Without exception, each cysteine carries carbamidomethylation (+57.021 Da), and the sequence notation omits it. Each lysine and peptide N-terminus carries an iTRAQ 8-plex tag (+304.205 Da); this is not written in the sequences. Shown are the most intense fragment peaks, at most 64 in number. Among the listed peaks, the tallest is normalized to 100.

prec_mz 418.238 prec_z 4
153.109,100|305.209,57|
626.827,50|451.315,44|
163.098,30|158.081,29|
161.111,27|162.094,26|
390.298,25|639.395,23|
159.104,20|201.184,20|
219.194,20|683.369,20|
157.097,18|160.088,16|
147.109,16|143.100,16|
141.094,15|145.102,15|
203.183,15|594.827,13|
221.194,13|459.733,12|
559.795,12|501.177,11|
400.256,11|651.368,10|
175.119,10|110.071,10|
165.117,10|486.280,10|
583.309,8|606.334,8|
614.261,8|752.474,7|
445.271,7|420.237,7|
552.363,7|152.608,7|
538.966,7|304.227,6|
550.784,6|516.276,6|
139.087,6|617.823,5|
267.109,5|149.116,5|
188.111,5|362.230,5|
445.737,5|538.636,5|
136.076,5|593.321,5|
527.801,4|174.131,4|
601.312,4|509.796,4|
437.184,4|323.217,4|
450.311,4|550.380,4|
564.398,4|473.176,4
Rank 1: ISM[Oxidation]EHISTK
Confidence in the match: 0.99
PTMs: oxidation on M3; Theoretical neutral mass: 1668.9330 Da; Explained intensity: 35%; Protein's organism: Phaeodactylum tricornutum; Neutral mass: 1668.923 Da; Order not shown by the fragments: none
Peak identities: Imm-H 110.07, whole tag 305.21, a1 390.30, y5++ 445.27, y1 451.32, b5++ 459.73, int SM[Oxidation]EH 501.18, y6++ 509.80, b6++ 516.28, b7-H2O++ 550.78, y2 552.36, b7++ 559.80, y7++ 583.31, y8-CH4SO++ 594.83, b8-H2O++ 601.31, y8-H2O++ 617.82, y8++ 626.83, y3 639.40, y4 752.47

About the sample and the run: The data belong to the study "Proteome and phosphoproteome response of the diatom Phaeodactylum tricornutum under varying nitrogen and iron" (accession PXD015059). The sample under study is from Phaeodactylum tricornutum. Sample conditions: material: cells. The enzyme used for digestion was trypsin. The mass spectrometer was LTQ Orbitrap Velos.